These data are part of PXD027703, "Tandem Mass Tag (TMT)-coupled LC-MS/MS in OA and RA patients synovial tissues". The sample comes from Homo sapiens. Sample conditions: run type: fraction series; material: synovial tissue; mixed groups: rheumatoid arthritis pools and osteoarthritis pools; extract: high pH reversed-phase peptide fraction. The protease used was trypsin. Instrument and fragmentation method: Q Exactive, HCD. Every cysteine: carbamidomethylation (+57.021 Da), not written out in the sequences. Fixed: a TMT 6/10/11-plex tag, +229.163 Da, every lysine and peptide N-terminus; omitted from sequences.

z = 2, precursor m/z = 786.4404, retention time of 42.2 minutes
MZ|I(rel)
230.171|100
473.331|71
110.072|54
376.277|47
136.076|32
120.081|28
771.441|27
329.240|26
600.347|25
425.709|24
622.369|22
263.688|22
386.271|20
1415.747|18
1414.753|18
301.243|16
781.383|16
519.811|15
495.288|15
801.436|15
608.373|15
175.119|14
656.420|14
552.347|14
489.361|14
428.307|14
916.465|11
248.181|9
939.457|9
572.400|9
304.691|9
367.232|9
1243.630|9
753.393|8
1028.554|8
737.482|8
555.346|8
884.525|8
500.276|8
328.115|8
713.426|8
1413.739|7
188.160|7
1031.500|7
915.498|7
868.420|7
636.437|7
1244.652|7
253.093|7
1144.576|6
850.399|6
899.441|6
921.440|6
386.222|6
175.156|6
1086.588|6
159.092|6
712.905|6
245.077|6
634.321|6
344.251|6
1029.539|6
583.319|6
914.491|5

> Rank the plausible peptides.
VVLDDKDYF (99%)

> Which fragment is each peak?
imm(F) at 120.081; imm(Y) at 136.076; intact tag at 230.171; a1 at 301.243; b1 at 329.240; b2 at 428.307; b7++ at 622.369; b4 at 656.420; b5 at 771.441; y4 at 801.436; y5-NH3 at 899.441; y5 at 916.465; y6 at 1031.500; y7 at 1144.576

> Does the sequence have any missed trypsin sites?
1: after K6.

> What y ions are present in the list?
y4, y5, y6 and y7.

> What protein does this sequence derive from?
10 kDa heat shock protein, mitochondrial (HSPE1, P61604), residues 81 to 89.

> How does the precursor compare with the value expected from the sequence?
Referenced to the computed m/z of 786.4397, the error is +0.9 ppm.